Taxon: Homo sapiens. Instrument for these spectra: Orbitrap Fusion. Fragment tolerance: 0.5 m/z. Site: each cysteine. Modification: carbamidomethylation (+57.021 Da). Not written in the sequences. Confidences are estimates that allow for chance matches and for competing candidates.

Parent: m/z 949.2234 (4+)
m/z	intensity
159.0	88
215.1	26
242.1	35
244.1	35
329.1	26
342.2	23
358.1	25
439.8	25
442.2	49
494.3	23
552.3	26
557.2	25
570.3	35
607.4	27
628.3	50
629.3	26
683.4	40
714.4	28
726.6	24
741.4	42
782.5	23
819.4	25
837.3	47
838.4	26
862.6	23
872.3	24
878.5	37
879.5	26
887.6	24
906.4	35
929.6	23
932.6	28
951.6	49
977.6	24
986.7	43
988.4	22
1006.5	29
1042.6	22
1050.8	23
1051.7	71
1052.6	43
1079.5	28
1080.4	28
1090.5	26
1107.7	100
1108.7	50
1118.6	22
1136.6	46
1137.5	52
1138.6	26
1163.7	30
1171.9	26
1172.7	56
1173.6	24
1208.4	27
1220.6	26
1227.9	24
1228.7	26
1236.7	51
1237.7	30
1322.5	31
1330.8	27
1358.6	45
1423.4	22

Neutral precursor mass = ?
The m/z less the proton mass (1.00728), all multiplied by 4, is 3792.864 Da.

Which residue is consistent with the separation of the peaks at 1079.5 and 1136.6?
The spacing of 57.1 matches glycine (G), whose residue mass is 57.0.

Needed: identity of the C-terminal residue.
Lysine (K).

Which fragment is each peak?
242.1 y2 +SK(+8.01); 329.1 y3 +S; 442.2 y4 +L; 557.2 y5 +D; 628.3 y6 +A; 741.4 y7 +I; 878.5 y8 +H; 439.8 y8²⁺; 1006.5 y9 +Q; 1220.6 y11 +IT; 1171.9 y20²⁺; 1236.7 y21²⁺ +E; 1358.6 y23²⁺ +GW; 494.3 b4; 607.4 b5 +L; 837.3 b7 +TE; 1079.5 b9 +LE; 1136.6 b10 +G; 1322.5 b11 +W; 726.6 b12²⁺ +E; 988.4 y9-H2O; 1090.5 y10-NH3; 977.6 y17-H2O²⁺; 819.4 b7-H2O; 932.6 b8-H2O; 986.7 y17²⁺ or y25³⁺; 1107.7 y10 or y19²⁺; 1118.6 b10-H2O or b28³⁺; 159.0 immonium W; 629.3 y6 isotope; 838.4 b7 isotope; 879.5 y8 isotope

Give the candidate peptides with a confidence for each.
K(+8.01)IEDLTELEGWEELEDNEK(+8.01)EQITQHIADLSSK(+8.01) [99%]